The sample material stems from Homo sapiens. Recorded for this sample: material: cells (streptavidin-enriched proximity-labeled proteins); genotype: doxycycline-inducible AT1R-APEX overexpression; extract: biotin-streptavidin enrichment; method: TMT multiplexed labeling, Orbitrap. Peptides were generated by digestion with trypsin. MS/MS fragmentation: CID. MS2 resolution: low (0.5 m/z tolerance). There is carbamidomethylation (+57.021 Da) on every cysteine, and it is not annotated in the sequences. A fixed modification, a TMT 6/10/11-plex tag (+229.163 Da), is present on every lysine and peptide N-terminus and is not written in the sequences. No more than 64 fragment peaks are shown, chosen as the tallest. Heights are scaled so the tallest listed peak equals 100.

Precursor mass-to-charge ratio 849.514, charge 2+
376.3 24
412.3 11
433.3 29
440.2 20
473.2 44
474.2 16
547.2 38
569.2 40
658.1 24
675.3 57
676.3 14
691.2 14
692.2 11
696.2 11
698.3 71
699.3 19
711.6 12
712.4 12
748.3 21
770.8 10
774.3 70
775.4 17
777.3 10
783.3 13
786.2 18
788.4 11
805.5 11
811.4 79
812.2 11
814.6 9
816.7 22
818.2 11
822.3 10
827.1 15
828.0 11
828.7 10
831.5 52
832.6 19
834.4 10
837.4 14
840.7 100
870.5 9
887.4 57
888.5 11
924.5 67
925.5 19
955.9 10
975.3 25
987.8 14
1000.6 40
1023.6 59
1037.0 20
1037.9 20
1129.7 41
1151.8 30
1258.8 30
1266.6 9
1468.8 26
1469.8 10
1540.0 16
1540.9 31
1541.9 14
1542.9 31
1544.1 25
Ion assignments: 376.3 = y1; 433.3 = y2; 547.2 = y3; 675.3 = y4; 774.3 = y5; 887.4 = y6; 1000.6 = y7; 1129.7 = y8; 1258.8 = y9; 440.2 = b2; 569.2 = b3; 698.3 = b4; 811.4 = b5; 924.5 = b6; 1023.6 = b7; 1151.8 = b8; 870.5 = y6-NH3; 412.3 = a2; 840.7 = prec-H2O²⁺; 676.3 = y4 13C; 699.3 = b4 13C; 775.4 = y5 13C; 812.2 = b5 13C; 888.5 = y6 13C; 925.5 = b6 13C
What it could be:
* PIEEIIVQNGK, 99%
Modified residues: only the fixed ones | Molecular formula: C71[13C]8H134N16[15N]2O22 | Calculated mass: 1697.0129 Da | Bonds covered: 9 of 10 | From protein: Rab GDP dissociation inhibitor beta (GDI2, P50395) | Residues the ladder does not order: P1-I2